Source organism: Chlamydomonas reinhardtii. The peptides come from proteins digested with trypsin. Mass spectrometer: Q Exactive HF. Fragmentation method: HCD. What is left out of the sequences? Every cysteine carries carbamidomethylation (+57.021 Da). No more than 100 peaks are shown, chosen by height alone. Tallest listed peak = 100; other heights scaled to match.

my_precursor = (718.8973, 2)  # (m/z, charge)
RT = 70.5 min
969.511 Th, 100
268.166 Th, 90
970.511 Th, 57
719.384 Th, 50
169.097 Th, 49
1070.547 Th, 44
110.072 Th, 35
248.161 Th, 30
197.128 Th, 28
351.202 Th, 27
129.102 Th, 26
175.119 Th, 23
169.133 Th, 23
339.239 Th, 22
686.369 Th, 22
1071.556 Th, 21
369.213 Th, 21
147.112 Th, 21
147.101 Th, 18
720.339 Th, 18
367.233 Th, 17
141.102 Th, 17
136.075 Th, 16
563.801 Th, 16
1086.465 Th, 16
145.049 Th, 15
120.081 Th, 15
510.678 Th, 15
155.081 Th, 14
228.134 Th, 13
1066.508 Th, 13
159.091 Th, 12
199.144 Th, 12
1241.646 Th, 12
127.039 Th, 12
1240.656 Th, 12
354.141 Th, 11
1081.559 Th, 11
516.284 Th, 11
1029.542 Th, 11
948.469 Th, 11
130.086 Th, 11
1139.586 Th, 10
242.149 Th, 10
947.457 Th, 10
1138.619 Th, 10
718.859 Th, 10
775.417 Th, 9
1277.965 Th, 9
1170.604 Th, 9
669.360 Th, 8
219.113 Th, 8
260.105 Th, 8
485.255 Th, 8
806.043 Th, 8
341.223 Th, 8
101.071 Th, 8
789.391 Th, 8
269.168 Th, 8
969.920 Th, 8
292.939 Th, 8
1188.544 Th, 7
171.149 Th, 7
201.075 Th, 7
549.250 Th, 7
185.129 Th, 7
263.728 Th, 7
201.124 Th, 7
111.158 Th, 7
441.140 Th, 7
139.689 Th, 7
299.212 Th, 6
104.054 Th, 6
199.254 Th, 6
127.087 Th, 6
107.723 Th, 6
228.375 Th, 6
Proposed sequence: VPAVTPEQVAAQAR
Confidence: 99%
Other contenders: n/a
Modifications: none
Chemical formula: C62H105N19O20
Calculated monoisotopic mass: 1435.7783 Da
Precursor error: +1.2 ppm
Explained intensity: 40%
Bonds covered: 7 of 13
From protein: Uncharacterized protein (CHLRE_04g230242v5, A0A2K3DUW3)
Position in protein: 155-168
Species: Chlamydomonas reinhardtii
Measured neutral mass: 1435.780 Da
Fragment matches: 175.12: y1 | 516.28: y5 | 969.51: y9 | 485.26: y9²⁺ | 1070.55: y10 | 1240.66: y12 | 669.36: y13²⁺ | 197.13: b2 | 268.17: b3 | 367.23: b4 | 169.13: a2 | 339.24: a4 | 242.15: int(VAA) | 369.21: int(PAVT) | 101.07: immonium Q | 269.17: b3 M+1 | 970.51: y9 M+1 | 1071.56: y10 M+1